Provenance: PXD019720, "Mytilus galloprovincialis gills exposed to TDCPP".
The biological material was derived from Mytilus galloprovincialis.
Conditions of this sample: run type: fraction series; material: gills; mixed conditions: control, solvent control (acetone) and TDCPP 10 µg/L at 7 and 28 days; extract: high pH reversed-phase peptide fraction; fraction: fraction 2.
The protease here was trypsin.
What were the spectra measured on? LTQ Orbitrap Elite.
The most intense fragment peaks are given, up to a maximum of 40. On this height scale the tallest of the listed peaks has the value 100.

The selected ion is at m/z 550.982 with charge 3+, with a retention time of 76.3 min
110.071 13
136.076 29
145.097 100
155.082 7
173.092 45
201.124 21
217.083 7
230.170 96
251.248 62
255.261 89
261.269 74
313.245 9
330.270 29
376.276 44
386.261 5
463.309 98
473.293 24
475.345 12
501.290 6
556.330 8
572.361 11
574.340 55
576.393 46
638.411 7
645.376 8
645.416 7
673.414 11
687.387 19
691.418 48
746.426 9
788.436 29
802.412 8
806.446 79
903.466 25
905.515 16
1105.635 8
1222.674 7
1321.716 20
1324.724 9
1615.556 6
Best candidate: TATDK[TMT6plex]VDDLSK[TMT6plex]
Confidence in the match: 0.99
Lower-ranked matches: n/a
Modifications: a TMT 6/10/11-plex tag on K5 and a TMT 6/10/11-plex tag on K11
Chemical formula: C65[13C]8H125N15[15N]2O25
Calculated monoisotopic mass: 1649.9242 Da
Explained intensity: 65%
Bonds covered: 7 of 10
Precursor neutral mass: 1649.924 Da
Residues the ladder does not order: T1-A2, T3-K5
Matched peaks:
110.071 13 ?
136.076 29 ?
145.097 100 a(2)
155.082 7 b(2)-H2O
173.092 45 b(2)
201.124 21 internal-LS
217.083 7 internal-TD
230.170 96 whole tag
251.248 62 ?
255.261 89 ?
261.269 74 ?
313.245 9 ?
330.270 29 ?
376.276 44 y(1)
386.261 5 ?
463.309 98 y(2)
473.293 24 internal-DK[TMT6plex]
475.345 12 ?
501.290 6 ?
556.330 8 internal-TDK[TMT6plex]-H2O
572.361 11 internal-DK[TMT6plex]V
574.340 55 internal-TDK[TMT6plex]
576.393 46 y(3)
638.411 7 ?
645.376 8 internal-ATDK[TMT6plex]
645.416 7 ?
673.414 11 y(4)-H2O
687.387 19 internal-DK[TMT6plex]VD
691.418 48 y(4)
746.426 9 b(5)
788.436 29 y(5)-H2O
802.412 8 ?
806.446 79 y(5)
903.466 25 ?
905.515 16 y(6)
1105.635 8 ?
1222.674 7 ?
1321.716 20 ?
1324.724 9 ?
1615.556 6 ?